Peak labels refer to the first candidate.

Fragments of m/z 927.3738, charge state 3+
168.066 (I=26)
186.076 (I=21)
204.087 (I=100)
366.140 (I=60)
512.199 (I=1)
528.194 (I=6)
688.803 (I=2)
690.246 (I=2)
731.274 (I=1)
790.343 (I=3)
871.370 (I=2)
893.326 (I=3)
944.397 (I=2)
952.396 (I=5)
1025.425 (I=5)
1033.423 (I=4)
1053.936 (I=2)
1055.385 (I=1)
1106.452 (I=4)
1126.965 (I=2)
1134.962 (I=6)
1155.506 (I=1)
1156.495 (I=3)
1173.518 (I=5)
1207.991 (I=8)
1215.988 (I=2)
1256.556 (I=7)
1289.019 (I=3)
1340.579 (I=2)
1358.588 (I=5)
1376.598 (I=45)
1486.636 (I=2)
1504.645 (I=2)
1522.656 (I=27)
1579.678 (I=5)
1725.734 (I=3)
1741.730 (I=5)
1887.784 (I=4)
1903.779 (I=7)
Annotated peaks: no ion series assigned
Best hit: not identified

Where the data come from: The specimen is from Homo sapiens. Proteins were subjected to digestion with trypsin. How were the spectra acquired? On Orbitrap Fusion Lumos, using HCD.